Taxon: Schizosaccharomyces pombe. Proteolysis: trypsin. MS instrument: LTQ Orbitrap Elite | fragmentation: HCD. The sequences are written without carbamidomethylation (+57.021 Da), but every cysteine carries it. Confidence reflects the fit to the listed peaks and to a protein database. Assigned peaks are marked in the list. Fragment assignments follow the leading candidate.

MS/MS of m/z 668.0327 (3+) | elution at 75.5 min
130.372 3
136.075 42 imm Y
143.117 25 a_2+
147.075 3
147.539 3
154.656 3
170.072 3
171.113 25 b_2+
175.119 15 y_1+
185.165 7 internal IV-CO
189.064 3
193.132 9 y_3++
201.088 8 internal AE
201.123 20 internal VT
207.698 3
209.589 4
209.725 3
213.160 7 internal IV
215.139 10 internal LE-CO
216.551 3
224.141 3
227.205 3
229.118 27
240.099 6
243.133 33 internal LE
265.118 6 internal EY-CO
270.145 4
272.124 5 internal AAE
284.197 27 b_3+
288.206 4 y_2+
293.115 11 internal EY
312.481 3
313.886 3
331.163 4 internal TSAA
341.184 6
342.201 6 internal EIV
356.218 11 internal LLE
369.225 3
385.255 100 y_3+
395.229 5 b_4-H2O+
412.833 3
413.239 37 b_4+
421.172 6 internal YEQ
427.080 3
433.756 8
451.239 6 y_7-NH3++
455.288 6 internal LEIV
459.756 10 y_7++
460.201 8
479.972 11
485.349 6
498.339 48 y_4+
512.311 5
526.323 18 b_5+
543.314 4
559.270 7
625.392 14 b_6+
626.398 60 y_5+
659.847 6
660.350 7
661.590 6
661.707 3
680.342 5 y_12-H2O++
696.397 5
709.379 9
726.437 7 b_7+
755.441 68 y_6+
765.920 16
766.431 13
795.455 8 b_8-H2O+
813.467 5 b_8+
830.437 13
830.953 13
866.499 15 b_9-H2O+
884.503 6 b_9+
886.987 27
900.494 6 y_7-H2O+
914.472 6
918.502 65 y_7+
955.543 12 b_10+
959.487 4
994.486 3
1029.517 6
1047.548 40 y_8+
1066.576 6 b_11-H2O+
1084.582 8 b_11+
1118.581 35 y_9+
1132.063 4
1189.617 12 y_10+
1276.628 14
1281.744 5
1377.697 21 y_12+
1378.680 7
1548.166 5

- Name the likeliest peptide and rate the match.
  GLLEIVTSAAEYEQLPIR
Assignment confidence: 0.99

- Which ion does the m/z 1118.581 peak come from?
  At m/z 1118.581 the ion is y_9+, which denotes the last 9 residues (AEYEQLPIR), charge 1+.

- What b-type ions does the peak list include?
  b2, b3, b4, b5, b6, b7, b8, b9, b10 and b11.